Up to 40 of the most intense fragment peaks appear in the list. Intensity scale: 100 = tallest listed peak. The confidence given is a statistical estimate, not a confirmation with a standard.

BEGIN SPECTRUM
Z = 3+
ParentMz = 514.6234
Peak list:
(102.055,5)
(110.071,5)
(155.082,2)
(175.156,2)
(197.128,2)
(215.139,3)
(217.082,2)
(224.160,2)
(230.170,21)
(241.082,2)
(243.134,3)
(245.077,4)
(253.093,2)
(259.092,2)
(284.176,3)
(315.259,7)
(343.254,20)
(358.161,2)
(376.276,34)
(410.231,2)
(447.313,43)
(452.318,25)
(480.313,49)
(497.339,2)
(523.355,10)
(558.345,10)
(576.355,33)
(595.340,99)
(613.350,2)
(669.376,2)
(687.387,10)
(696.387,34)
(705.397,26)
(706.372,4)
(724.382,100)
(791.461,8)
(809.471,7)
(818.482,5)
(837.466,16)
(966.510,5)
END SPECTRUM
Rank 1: (+229.16)-LHDELEEAK(+229.16)
Confidence: 0.99
PTMs: a TMT 6/10/11-plex tag on the N-terminus and a TMT 6/10/11-plex tag on K9 | Molecular formula: C62[13C]8H114N14[15N]2O22 | Precursor mass error: -1.2 ppm | Intensity explained: 95% | Backbone bonds with an ion: 8 of 8 | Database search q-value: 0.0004 | From protein: Eukaryotic translation initiation factor 4 gamma 3 (Eif4g3, Q80XI3) | Protein positions: 869-877 | Measured neutral mass: 1540.848 Da | Order taken from the database: none
Assignments: 102.055 = imm E; 110.071 = imm H; 215.139 = internal-EL-CO; 217.082 = internal-DE-CO; 224.160 = y2++; 230.170 = intact tag; 241.082 = internal-EE-H2O; 243.134 = internal-EL; 245.077 = internal-DE; 253.093 = internal-HD; 259.092 = internal-EE; 315.259 = a1; 343.254 = b1; 358.161 = internal-DEL; 376.276 = y1; 410.231 = b5-H2O++; 447.313 = y2; 452.318 = a2; 480.313 = b2; 558.345 = y3-H2O; 576.355 = y3; 595.340 = b3; 687.387 = y4-H2O; 696.387 = a4; 705.397 = y4; 706.372 = b4-H2O; 724.382 = b4; 809.471 = a5; 818.482 = y5; 837.466 = b5; 966.510 = b6

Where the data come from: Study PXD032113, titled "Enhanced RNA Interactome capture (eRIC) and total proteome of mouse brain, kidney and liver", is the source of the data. The sample was taken from Mus musculus. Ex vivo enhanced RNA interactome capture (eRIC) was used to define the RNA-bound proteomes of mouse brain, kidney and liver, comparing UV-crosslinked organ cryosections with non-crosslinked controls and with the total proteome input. Recorded for this sample: strain: C57BL/6J; genotype: wild type. Enzymatic digestion was performed using trypsin. MS/MS acquired on Orbitrap Fusion Lumos.